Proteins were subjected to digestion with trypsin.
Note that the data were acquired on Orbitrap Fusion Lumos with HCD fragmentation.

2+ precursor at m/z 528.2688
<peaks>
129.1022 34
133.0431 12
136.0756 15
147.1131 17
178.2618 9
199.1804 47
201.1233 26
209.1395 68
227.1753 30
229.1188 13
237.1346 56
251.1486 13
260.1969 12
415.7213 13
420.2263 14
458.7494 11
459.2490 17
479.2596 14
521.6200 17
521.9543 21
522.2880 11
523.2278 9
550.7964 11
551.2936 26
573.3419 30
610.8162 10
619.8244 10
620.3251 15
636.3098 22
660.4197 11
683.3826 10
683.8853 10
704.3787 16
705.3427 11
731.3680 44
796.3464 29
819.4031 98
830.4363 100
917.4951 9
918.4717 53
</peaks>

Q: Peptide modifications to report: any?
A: Yes, the peptide has carbamidomethylation on C7.

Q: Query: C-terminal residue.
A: Lysine (K)

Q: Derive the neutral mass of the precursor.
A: From (m/z − 1.00728) × 2 we get 1054.523 Da.

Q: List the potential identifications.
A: HVDGNLC[+57.0215]IK, probability 0.99

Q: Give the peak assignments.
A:
y1-H2O	129.1022
imm C(cam)	133.0431
y1	147.1131
a2	209.1395
b2	237.1346
y2	260.1969
y3	420.2263
b5	523.2278
b6	636.3098
y6	704.3787
b7	796.3464
y7	819.4031
y8	918.4717

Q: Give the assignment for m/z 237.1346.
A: The signal at m/z 237.1346 is annotated b2: the first 2 residues (HV), charge 1+.